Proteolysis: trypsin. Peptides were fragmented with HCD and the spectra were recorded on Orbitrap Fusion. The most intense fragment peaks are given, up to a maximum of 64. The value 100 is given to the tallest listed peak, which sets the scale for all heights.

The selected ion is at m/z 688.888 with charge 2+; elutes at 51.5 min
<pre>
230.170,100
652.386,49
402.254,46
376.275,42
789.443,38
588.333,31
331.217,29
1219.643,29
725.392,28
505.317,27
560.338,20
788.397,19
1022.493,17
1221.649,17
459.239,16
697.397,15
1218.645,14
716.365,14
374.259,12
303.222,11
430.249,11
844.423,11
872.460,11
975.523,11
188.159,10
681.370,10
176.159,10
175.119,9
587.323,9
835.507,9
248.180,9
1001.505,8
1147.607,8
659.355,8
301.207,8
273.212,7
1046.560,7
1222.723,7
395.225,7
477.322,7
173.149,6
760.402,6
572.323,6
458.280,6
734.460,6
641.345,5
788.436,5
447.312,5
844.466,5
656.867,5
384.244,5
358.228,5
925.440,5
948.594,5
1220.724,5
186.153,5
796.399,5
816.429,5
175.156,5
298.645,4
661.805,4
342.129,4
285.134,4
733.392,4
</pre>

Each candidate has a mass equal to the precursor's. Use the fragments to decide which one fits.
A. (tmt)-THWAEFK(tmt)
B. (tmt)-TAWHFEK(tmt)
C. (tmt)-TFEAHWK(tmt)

The peptide is (tmt)-TAWHFEK(tmt) (B).

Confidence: 0.99
Fragment matches:
- 230.17: tag ion
- 285.13: internal HF
- 303.22: a1+
- 331.22: b1+
- 374.26: a2+
- 376.28: y1+
- 384.24: b2-H2O+
- 395.23: y4++
- 402.25: b2+
- 505.32: y2+
- 560.34: a3+
- 588.33: b3+
- 652.39: y3+
- 697.40: a4+
- 725.39: b4+
- 789.44: y4+
- 844.47: a5+
- 872.46: b5+
- 975.52: y5+
- 1001.51: b6+
- 1046.56: y6+